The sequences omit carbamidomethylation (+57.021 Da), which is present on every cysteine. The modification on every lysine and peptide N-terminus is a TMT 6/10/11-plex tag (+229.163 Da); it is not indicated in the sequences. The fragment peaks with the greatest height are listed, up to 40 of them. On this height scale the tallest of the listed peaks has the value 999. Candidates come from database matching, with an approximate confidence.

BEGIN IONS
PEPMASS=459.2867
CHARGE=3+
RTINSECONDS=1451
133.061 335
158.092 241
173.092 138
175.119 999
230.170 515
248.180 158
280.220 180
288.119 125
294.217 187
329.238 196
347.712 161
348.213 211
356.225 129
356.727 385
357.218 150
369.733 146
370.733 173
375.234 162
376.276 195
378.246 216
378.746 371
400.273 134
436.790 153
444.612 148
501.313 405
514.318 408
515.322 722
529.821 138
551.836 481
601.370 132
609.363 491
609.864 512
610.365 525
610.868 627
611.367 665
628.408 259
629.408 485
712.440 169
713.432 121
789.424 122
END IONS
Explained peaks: 175.119 -> y1, 230.170 -> intact tag, 551.836 -> b5²⁺, 501.313 -> b4²⁺, 378.746 -> b2-NH3²⁺, 158.092 -> y1-NH3, 294.217 -> b1²⁺, 375.234 -> y3, 436.790 -> b3²⁺, 601.370 -> b6²⁺, 789.424 -> y6
Possible sequences:
1. KWVETVR: secure
Precursor mass error: -0.5 ppm | Intensity explained: 31% | Protein: tRNA (guanosine(18)-2'-O)-methyltransferase (trmH, A0A6P1ZKN1) | Observed mass: 1374.838 Da

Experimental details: The biological source of the sample is Oceanidesulfovibrio marinus. Sample conditions: run type: fraction series; strain: CS1; material: cells. Cleaved with trypsin. The instrument in this experiment was Q Exactive Plus; ions were fragmented by HCD.